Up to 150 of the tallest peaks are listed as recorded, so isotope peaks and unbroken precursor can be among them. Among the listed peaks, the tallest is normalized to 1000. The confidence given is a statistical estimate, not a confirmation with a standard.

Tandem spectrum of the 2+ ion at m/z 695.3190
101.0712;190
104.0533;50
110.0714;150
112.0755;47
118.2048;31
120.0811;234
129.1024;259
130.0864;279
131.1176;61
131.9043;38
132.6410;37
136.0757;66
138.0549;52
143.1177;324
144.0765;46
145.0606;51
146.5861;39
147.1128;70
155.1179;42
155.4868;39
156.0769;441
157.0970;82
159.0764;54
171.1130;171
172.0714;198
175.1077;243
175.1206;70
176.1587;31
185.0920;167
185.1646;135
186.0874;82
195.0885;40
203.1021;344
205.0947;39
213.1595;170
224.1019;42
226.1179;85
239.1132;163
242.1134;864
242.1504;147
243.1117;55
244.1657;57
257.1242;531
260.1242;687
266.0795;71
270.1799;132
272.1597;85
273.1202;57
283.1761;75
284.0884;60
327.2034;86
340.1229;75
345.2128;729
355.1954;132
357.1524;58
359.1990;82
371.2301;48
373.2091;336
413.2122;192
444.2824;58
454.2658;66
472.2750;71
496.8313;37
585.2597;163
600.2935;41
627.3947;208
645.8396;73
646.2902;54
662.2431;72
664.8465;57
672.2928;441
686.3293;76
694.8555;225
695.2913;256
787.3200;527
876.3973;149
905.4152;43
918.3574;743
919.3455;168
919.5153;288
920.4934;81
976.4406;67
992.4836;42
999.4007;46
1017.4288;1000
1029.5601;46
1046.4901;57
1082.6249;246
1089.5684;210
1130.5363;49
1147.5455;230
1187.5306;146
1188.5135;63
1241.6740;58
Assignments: [(1017.4288, "y10"), (242.1134, "b3-H2O"), (918.3574, "y9"), (345.2128, "a4"), (260.1242, "b3"), (257.1242, "y2"), (787.3200, "y8"), (672.2928, "y7"), (156.0769, "y1"), (203.1021, "b2"), (373.2091, "b4"), (143.1177, "GI-CO internal"), (129.1024, "GV-CO internal"), (175.1077, "a2"), (413.2122, "y4"), (171.1130, "GI internal"), (213.1595, "IV internal"), (185.0920, "b2-H2O"), (585.2597, "y6"), (239.1132, "y2-H2O"), (110.0714, "imm H"), (1187.5306, "y12"), (185.1646, "IV-CO internal"), (355.1954, "b4-H2O"), (270.1799, "GIV internal"), (272.1597, "TGI internal"), (157.0970, "GV internal"), (472.2750, "b5"), (454.2658, "b5-H2O"), (444.2824, "a5"), (159.0764, "TG internal"), (145.0606, "SG internal"), (104.0533, "imm M"), (371.2301, "TGIV internal")]
Likeliest peptide: TTGIVMDSGDGVTH
Match probability: 0.99
Alternative assignments: none found
Bonds covered: 10 of 13
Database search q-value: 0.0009
Specificity: one end was not made by the enzyme

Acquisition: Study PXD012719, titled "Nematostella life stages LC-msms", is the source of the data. Source species: Nematostella vectensis. Digestion protease: trypsin. MS used: Q Exactive. Where isotope peaks gave a fragment's charge, it was converted to its singly charged m/z.